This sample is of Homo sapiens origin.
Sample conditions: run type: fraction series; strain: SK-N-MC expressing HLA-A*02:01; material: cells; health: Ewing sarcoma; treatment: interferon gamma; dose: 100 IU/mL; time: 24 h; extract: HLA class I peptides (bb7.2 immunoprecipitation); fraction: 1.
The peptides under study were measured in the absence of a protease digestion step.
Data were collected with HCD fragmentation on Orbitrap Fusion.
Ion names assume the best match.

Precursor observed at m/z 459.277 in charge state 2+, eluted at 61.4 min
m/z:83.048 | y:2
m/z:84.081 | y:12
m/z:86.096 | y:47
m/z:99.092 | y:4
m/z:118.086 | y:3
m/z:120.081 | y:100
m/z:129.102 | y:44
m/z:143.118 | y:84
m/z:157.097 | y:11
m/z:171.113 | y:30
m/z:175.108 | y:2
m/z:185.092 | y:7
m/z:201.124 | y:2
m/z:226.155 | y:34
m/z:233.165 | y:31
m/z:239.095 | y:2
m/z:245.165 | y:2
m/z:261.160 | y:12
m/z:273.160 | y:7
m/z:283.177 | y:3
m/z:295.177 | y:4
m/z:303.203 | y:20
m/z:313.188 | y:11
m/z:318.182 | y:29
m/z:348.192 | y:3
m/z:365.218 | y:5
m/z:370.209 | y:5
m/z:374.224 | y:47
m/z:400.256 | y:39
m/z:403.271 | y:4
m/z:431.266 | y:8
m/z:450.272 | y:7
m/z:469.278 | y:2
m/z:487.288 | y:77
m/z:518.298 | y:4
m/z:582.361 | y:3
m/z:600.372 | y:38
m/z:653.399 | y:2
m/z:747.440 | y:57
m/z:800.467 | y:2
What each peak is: imm K-NH3 at 84.081 | imm L/I at 86.096 | y1+ at 118.086 | imm F at 120.081 | a2+ at 143.118 | y2-H2O+ at 157.097 | b2+ at 171.113 | y2+ at 175.108 | SP internal at 185.092 | IS internal at 201.124 | PK internal at 226.155 | IF-CO internal at 233.165 | IF internal at 261.160 | PKG internal at 283.177 | SPK-H2O internal at 295.177 | y3+ at 303.203 | SPK internal at 313.188 | b3+ at 318.182 | FIS internal at 348.192 | y7-H2O++ at 365.218 | SPKG internal at 370.209 | y7++ at 374.224 | y4+ at 400.256 | a4+ at 403.271 | b4+ at 431.266 | p-H2O++ at 450.272 | y5-H2O+ at 469.278 | y5+ at 487.288 | b5+ at 518.298 | y6-H2O+ at 582.361 | y6+ at 600.372 | y7+ at 747.440 | b8+ at 800.467
Proposed peptide: GIFISPKGV (confident)
Molecular formula: C44H72N10O11
Explained intensity: 92%
Bond coverage: 7 of 8
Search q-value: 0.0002
Residues whose order the peaks leave open: G1-I2